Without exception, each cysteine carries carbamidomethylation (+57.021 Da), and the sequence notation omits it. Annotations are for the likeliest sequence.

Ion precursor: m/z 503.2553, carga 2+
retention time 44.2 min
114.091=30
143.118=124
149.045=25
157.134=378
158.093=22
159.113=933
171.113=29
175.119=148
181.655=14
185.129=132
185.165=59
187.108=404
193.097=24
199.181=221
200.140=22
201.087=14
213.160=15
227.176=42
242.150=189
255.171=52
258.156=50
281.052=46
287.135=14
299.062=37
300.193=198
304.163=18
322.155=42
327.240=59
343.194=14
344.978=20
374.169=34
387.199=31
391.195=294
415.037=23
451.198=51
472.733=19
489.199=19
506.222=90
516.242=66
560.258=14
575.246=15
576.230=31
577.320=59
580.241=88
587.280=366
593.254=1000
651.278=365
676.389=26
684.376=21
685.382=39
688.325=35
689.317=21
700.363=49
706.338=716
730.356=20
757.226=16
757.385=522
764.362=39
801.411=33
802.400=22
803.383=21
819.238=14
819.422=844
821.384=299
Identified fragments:
a2 157.134
y1-NH3 158.093
y1 175.119
b2 185.129
b3 242.150
y2-CH4SO 258.156
y2 322.155
y6-NH3++ 374.169
y3-CH4SO 387.199
y3 451.198
y4-CH4SO 516.242
y4 580.241
y5-CH4SO 587.280
y5 651.278
y6-CH4SO 700.363
y7-CH4SO 757.385
y6 764.362
y7 821.384
Proposed peptide: ALGIAEEM[Oxidation]R
P(correct): 99%
Other possibilities: none
Modified residues: oxidation on M8
Calculated monoisotopic mass: 1004.4961 Da
Precursor error: -0.0 ppm
Protein: Possible iron-regulated short-chain dehydrogenase/reductase (Rv3224, O05842)
Location: 173-181
Neutral mass: 1004.496 Da
Order not fixed by the main ion series: A1-L2

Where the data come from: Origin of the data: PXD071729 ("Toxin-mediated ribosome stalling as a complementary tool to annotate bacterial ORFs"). The sample material stems from Mycobacterium tuberculosis H37Rv. The proteins had been digested by trypsin. Instrument for these spectra: Orbitrap Eclipse.